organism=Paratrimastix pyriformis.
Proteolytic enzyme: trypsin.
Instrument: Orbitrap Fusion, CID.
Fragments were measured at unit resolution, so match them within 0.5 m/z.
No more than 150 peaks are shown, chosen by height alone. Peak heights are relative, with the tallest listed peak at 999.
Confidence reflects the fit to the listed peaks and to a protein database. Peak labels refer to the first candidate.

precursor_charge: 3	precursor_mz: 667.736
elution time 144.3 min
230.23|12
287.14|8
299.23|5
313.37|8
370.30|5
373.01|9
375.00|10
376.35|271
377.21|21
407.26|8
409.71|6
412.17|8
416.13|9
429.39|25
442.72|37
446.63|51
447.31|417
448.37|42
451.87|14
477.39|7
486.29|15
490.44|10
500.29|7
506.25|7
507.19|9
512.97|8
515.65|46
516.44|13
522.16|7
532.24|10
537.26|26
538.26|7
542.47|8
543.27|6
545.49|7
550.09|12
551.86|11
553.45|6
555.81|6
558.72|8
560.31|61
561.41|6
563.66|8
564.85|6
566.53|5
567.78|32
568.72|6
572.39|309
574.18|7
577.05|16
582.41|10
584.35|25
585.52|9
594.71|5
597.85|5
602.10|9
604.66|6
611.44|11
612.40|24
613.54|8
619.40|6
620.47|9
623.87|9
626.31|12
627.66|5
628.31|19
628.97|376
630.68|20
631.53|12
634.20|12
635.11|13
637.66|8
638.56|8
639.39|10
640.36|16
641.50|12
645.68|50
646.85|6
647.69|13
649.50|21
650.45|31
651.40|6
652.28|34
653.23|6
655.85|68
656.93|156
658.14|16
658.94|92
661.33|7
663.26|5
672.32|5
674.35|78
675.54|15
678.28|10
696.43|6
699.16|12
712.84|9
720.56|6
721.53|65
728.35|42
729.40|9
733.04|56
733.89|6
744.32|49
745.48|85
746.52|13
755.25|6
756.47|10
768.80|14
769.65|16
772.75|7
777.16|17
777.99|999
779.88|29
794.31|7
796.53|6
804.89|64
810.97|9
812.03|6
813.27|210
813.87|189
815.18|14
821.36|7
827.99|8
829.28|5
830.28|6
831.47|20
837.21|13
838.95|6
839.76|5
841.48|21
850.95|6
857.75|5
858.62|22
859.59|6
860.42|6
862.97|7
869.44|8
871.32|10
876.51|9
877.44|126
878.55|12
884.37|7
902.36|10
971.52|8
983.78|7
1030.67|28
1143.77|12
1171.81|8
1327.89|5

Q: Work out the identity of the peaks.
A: {"376.35": "y(1) +K[TMT6plex]", "447.31": "y(2) +A", "560.31": "y(3) +L", "674.35": "y(4) +N", "745.48": "y(5) +A", "858.62": "y(6) +L", "744.32": "b(5)", "1030.67": "b(8) +SAQ", "515.65": "b(8)²⁺", "572.39": "b(9)²⁺ +L", "628.97": "b(10)²⁺ +L", "721.53": "b(12)²⁺ +AN", "777.99": "b(13)²⁺ +L", "813.87": "b(14)²⁺ +A", "429.39": "y(2)-H2O", "728.35": "y(5)-NH3", "841.48": "y(6)-NH3", "442.72": "b(7)-H2O²⁺", "377.21": "y(1) M+1", "448.37": "y(2) M+1", "561.41": "y(3) M+1", "675.54": "y(4) M+1", "729.40": "y(5)-NH3 M+1", "746.52": "y(5) M+1", "859.59": "y(6) M+1"}

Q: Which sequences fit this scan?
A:
1. [TMT6plex]-AAC[Carbamidomethyl]VLSAQLLANLAK[TMT6plex] [very high, 99%]

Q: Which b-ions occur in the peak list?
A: b5, b8, b9, b10, b12, b13 and b14.